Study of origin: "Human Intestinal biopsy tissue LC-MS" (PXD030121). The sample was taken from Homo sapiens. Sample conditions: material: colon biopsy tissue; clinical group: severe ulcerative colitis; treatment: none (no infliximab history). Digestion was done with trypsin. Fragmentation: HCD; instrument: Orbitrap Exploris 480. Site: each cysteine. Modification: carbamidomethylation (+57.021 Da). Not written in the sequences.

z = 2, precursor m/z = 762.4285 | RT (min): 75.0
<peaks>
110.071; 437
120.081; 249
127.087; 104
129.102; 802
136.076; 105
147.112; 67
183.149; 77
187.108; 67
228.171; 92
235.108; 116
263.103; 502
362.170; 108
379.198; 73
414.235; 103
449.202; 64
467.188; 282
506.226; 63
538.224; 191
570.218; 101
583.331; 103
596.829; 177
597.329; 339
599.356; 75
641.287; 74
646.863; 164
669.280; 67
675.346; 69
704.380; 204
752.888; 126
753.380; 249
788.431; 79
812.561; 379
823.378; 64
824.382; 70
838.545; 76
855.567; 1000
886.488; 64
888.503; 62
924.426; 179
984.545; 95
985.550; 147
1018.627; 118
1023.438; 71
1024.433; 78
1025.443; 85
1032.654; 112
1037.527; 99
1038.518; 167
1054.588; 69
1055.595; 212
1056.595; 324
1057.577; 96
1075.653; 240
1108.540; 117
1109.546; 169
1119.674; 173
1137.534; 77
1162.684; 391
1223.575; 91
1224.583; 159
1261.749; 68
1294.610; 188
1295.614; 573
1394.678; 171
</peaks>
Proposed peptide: FDVSGYPTIK(carb)ILK (confidence 85%)
PTMs: carbamylation on K10; Matched intensity: 36%; Backbone bonds with an ion: 6 of 12; Protein match: Protein disulfide-isomerase A4 (PDIA4, P13667); Position in protein: 132-144; Observed mass: 1522.842 Da; Order not shown by the fragments: F1-D2, P7-L12
Fragment assignments: F immonium at 120.081 | y1-H2O at 129.102 | Y immonium at 136.076 | y1 at 147.112 | a2 at 235.108 | b2 at 263.103 | b3 at 362.170 | b4 at 449.202 | b5 at 506.226 | b6 at 669.280 | y7-NH3 at 838.545 | y7 at 855.567 | y8 at 1018.627 | y9 at 1075.653 | y10 at 1162.684 | y11 at 1261.749